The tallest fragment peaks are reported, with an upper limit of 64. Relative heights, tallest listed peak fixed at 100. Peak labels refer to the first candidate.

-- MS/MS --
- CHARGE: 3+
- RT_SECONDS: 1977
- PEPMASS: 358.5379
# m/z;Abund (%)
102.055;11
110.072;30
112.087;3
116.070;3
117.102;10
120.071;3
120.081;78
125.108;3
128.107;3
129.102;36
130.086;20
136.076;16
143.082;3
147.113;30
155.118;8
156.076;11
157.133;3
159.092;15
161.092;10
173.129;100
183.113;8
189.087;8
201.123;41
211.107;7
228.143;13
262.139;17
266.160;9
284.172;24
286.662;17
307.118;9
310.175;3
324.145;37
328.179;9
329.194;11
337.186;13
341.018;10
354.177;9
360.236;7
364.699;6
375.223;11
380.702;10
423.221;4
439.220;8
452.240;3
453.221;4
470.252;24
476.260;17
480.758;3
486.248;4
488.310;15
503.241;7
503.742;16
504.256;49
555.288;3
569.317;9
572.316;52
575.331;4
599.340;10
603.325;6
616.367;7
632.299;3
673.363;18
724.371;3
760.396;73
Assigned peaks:
- R-NH3 immonium, 112.087
- y1-H2O, 129.102
- y1-NH3, 130.086
- y1, 147.113
- int. ST-CO, 161.092
- a2, 173.129
- b2-H2O, 183.113
- int. ST, 189.087
- b2, 201.123
- y5²⁺, 286.662
- y6-H2O²⁺, 328.179
- y6²⁺, 337.186
- y3, 360.236
- y7²⁺, 380.702
- y9²⁺, 480.758
- y5-NH3, 555.288
- y5, 572.316
- b6, 599.340
- y6, 673.363
- y7, 760.396
Best match: LSISTPDRGK
How sure: 99%
Alternatives: none in contention
Mass error: +3.9 ppm; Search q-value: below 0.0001; Source protein: DIS3-like exonuclease 2 (Dis3l2, Q8CI75); Organism: Mus musculus; Stretches of unproven order: R8-G9
Looks chimeric with: RAEFVWHK (3+, m/z 358.19): y2 284.172, y3 470.252, b4 504.256, y4 569.317, b5 603.325

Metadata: The specimen is from Mus musculus. Experimental condition: strain: C57BL/10J; extract: SDS lysate, MED FASP LysC and trypsin digest. The peptides come from proteins digested with trypsin. Instrument: Q Exactive HF, HCD.